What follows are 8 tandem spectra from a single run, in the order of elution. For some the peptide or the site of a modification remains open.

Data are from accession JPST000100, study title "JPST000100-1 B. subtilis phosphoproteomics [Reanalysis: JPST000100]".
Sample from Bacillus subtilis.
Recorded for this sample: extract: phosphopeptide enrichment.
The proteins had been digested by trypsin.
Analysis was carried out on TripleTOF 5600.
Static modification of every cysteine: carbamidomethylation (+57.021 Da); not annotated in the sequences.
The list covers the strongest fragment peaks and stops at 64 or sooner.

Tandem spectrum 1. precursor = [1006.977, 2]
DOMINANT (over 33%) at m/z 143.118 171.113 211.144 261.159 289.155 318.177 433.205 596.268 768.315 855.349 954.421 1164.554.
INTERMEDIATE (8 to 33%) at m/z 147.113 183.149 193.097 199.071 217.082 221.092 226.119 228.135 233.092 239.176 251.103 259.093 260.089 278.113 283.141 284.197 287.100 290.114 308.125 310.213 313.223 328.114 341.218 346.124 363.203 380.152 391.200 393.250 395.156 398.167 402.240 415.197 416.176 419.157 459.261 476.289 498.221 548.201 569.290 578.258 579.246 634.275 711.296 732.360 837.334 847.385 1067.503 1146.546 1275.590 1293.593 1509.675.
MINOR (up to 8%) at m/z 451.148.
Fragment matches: a_2+ at 143.118; y_1+ at 147.113; b_2+ at 171.113; internal PL-CO at 183.149; internal GY-CO at 193.097; internal SE-H2O at 199.071; internal PL at 211.144; internal SE at 217.082; internal GY at 221.092; internal YS-H2O at 233.092; internal YS at 251.103; internal EE at 259.093; internal SGD at 260.089; y_2+ at 261.159; b_3+ at 284.197; internal N[+0.9840]GN at 287.100; internal GYS-H2O at 290.114; internal GYS at 308.125; internal PLV at 310.213; a_4+ at 313.223; y_3+ at 318.177; internal SEE-H2O at 328.114; b_4+ at 341.218; internal SEE at 346.124; y_4-H2O+ at 415.197; y_4-NH3+ at 416.176; y_4+ at 433.205; internal GDYN[+0.9840] at 451.148; internal PLVSGD at 569.290; y_5-NH3+ at 579.246; y_5+ at 596.268; y_6+ at 711.296; y_7+ at 768.315; y_8-H2O+ at 837.334; y_8+ at 855.349; y_9+ at 954.421; y_10+ at 1067.503; y_11-H2O+ at 1146.546; y_11+ at 1164.554; y_12-H2O+ at 1275.590; y_12+ at 1293.593; y_14+ at 1509.675
Possible identities:
1. GILGYSEEPLVSGDYN[+0.9840]GNK (0.98)
Intensity explained: 77%

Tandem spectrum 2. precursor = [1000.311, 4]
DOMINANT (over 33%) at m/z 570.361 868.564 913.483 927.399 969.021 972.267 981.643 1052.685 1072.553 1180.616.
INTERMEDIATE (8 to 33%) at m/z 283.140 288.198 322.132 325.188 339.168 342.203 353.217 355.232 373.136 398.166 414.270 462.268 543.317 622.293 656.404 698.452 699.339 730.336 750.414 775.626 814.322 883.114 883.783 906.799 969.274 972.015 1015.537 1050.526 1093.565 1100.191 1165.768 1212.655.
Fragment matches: internal PAN at 283.140; b_3-H2O+ at 322.132; internal NIP at 325.188; internal LALG at 355.232; y_6+ at 570.361; y_7+ at 698.452; b_8+ at 814.322; y_9+ at 868.564; b_9+ at 927.399; y_10+ at 981.643; y_11+ at 1052.685; y_12+ at 1165.768
Possible identities:
1. HAMGTSDNIPANPKRIVVLTNEGTEALLALGIKPVGAVK with an M+3 precursor (0.40)
2. HAMGTSDNIPAN[+0.9840]PKRIVVLTNEGTEALLALGIKPVGAVK with an M+2 precursor (0.10)
3. HAMGTSDNIPANPKRIVVLTN[+0.9840]EGTEALLALGIKPVGAVK with an M+2 precursor (0.05)
4. something else (0.45)

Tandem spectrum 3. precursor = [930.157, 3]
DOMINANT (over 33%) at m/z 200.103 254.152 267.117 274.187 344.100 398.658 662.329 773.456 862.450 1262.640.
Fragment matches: b_3+ at 200.103; y_2+ at 274.187; y_5+ at 662.329; y_7+ at 862.450; y_11+ at 1262.640
Possible identities:
1. GAAVTSAYSASKFAVLGLTESLMQEVR with an M+2 precursor (0.60)
2. something else (0.40)

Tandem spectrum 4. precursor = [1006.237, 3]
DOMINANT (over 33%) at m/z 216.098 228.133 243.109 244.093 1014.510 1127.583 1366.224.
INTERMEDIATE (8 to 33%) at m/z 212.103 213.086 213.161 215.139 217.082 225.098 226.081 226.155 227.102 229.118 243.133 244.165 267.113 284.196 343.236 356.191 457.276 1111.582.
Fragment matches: internal NP at 212.103; internal EI-CO at 215.139; internal EN-CO at 216.098; internal ES at 217.082; b_2-H2O+ at 225.098; b_2-NH3+ at 226.081; internal PK at 226.155; internal PE at 227.102; internal NL at 228.133; b_2+ at 243.109; internal EI at 243.133; internal EN at 244.093; internal IGL at 284.196; y_3+ at 343.236; b_3+ at 356.191; y_4+ at 457.276; y_9+ at 1014.510; y_10+ at 1127.583
Possible identities:
1. QNLPESPKIGLILGSGLGILADEIENPVK with an M+2 precursor (0.60)
2. something else (0.40)

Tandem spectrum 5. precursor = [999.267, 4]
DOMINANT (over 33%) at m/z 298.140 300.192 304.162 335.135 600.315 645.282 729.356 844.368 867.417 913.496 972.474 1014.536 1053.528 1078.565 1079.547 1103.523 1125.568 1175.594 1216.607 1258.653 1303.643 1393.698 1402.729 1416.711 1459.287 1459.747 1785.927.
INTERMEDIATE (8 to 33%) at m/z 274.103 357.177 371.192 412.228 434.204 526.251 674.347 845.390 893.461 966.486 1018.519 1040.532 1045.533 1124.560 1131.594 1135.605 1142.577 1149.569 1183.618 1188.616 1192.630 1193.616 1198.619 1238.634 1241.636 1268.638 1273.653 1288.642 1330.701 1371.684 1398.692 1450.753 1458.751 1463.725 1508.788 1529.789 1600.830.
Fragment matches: internal TDG at 274.103; b_3+ at 300.192; internal NGY at 335.135; internal NIE at 357.177; internal IEQ at 371.192; y_3+ at 412.228; internal NGYV at 434.204; y_5+ at 600.315; y_6+ at 729.356; y_7+ at 844.368; y_16++ at 893.461; y_8+ at 972.474; y_19++ at 1078.565; y_9+ at 1103.523; b_21-NH3++ at 1124.560; y_21-NH3++ at 1183.618; y_10+ at 1216.607; y_22++ at 1273.653; y_11+ at 1303.643; y_24-NH3++ at 1393.698; y_12-H2O+ at 1398.692; y_12+ at 1416.711; y_25++ at 1458.751; y_13+ at 1529.789; y_14+ at 1600.830; y_16+ at 1785.927
Possible identities:
1. SLVTDGANGYVIEQYNIEKLGQAIISLMKDESTHQK with an M+1 precursor (0.60)
2. SLVTDGAN[+0.9840]GYVIEQYNIEKLGQAIISLMKDESTHQK (0.15)
3. SLVTDGANGYVIEQYN[+0.9840]IEKLGQAIISLMKDESTHQK (0.15)

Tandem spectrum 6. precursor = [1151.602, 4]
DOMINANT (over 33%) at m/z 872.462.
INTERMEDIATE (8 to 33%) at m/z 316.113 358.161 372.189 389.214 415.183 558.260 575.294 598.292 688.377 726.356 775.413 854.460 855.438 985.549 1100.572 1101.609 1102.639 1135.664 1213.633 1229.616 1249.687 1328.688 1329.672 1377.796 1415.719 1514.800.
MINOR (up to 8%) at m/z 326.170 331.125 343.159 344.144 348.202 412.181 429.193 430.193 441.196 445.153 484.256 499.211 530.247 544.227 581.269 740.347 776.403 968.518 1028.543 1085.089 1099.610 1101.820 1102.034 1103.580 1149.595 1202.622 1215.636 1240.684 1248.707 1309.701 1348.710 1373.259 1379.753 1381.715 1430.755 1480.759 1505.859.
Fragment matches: internal EAD at 316.113; internal DLP at 326.170; internal SNE at 331.125; internal NEV at 343.159; internal VED at 344.144; internal PLH at 348.202; internal DEL at 358.161; y_3-NH3+ at 372.189; y_3+ at 389.214; b_4+ at 415.183; internal SNEV at 430.193; internal PSLW at 484.256; b_5+ at 544.227; y_4-NH3+ at 558.260; y_4+ at 575.294; y_5+ at 688.377; internal PSLWNQ at 726.356; b_7-H2O+ at 740.347; y_6+ at 775.413; y_7-H2O+ at 854.460; y_7-NH3+ at 855.438; y_7+ at 872.462; y_8-NH3+ at 968.518; y_8+ at 985.549; b_17++ at 1028.543; b_18++ at 1085.089; y_9+ at 1100.572; b_19++ at 1149.595; y_10+ at 1229.616; y_11+ at 1328.688; y_23-NH3++ at 1329.672; b_12+ at 1381.715; y_12+ at 1415.719; y_13+ at 1514.800
Possible identities:
1. VEADELTYPLHIIIRYEIEKAIFSNEVSVEDLPSLWNQK with an M+2 precursor (0.80)
2. VEADELTYPLHIIIRYEIEKAIFSN[+0.9840]EVSVEDLPSLWNQK with an M+1 precursor (0.10)

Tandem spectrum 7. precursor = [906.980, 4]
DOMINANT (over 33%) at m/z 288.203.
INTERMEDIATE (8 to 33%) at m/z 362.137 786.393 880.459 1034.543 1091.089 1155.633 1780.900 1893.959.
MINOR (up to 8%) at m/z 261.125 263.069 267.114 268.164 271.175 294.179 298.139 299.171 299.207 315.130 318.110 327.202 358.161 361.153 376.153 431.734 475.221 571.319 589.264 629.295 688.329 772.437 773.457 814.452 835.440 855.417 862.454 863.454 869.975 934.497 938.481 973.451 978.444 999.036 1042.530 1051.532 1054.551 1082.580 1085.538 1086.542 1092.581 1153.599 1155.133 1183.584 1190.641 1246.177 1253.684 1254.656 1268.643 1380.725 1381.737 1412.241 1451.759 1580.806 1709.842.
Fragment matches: internal IM[+15.9949] at 261.125; internal M[+15.9949]D at 263.069; internal VPA at 268.164; y_2-NH3+ at 271.175; y_2+ at 288.203; internal INA at 299.171; a_4+ at 299.207; internal NAE at 315.130; b_4+ at 327.202; internal M[+15.9949]DV at 362.137; internal IM[+15.9949]D at 376.153; internal VIM[+15.9949]D at 475.221; y_5+ at 571.319; b_6+ at 589.264; b_7+ at 688.329; y_17++ at 869.975; y_18++ at 934.497; y_19++ at 999.036; y_20++ at 1034.543; b_21++ at 1042.530; y_21-NH3++ at 1082.580; y_21++ at 1091.089; y_22++ at 1155.133; y_22++ isotope at 1155.633; y_23++ at 1190.641; y_24-NH3++ at 1246.177
Possible identities:
1. GGVIM[+15.9949]DVINAEQAKIAEEAGAVAVMALERVPADIR with an M+2 precursor (0.65)
2. GGVIM[+15.9949]DVIN[+0.9840]AEQAKIAEEAGAVAVMALERVPADIR with an M+1 precursor (0.20)
3. something else (0.15)

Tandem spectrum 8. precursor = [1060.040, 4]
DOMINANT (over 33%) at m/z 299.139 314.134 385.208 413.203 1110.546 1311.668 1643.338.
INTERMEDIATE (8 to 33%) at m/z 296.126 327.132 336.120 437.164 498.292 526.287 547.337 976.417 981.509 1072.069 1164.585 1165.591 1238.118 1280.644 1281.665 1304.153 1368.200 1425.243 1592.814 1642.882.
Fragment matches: a_2+ at 299.139; internal PTD at 314.134; b_2+ at 327.132; internal PTDV at 413.203; internal TGYD at 437.164; y_4+ at 547.337; y_8+ at 981.509; y_9+ at 1110.546; y_19++ at 1164.585; y_20++ at 1238.118; y_11+ at 1280.644; y_21++ at 1311.668; y_22++ at 1368.200
Possible identities:
1. YYPTDVLVTGYDIIFFWVSRMIFQGIEFTGERPFK with an M+2 precursor (0.90)
Intensity explained: 59%